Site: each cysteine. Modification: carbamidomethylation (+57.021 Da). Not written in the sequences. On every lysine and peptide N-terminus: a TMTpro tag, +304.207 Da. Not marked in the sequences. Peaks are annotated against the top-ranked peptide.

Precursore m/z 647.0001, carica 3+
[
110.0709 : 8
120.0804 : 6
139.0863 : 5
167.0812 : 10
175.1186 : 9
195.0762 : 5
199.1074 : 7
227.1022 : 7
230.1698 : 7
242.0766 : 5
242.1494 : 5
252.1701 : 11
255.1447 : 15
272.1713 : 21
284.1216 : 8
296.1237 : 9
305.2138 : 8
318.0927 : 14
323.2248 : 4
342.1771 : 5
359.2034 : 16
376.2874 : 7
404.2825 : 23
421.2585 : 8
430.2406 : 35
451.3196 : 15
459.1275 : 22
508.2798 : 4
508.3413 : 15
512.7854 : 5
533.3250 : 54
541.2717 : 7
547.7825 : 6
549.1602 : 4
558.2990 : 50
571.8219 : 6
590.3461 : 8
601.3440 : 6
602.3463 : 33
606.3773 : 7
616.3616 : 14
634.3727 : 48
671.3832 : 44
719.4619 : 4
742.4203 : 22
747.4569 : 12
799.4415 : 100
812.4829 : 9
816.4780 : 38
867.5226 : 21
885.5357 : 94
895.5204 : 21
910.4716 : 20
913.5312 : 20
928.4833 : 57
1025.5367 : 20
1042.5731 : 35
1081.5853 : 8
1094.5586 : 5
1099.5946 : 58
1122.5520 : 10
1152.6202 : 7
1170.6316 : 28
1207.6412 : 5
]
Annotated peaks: y1+ 175.1186; y2+ 272.1713; y3+ 359.2034; y4+ 430.2406; y5+ 558.2990; y6+ 671.3832; y7+ 742.4203; y8+ 799.4415; y9+ 928.4833; y10+ 1025.5367; b1+ 404.2825; b2+ 533.3250; b3+ 634.3727; b4+ 747.4569; y2-NH3+ 255.1447; y3-NH3+ 342.1771; y5-NH3+ 541.2717; y9-H2O+ 910.4716; y11-H3PO4+ 1094.5586; y11-H3PO4++ 547.7825; y12-H3PO4+ 1207.6412; b3-H2O+ 616.3616; b5-H3PO4+ 816.4780; b6-H3PO4+ 913.5312; b7-H3PO4+ 1042.5731; b8-H3PO4+ 1099.5946; b9-H3PO4+ 1170.6316; a1+ 376.2874; a3+ 606.3773; a4+ 719.4619; internal PE-CO 199.1074; internal PE 227.1022; internal LQ 242.1494; internal PEG 284.1216; tag ion 305.2138
Interpretation: VETLS(ph)PEGALQASPR, confident, 99%
Intensity explained: 68%
Protein match: Forkhead box protein C2 (Foxc2, Q61850)
Residues: 227-241
Observed mass: 1937.978 Da

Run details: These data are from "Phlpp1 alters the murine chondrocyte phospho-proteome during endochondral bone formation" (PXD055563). The sample was taken from Mus musculus. Sample details: material: chondrocytes; extract: phosphopeptide enriched (Fe-NTA); fraction: 02. The digestion used trypsin. MS instrument: Orbitrap Fusion Lumos.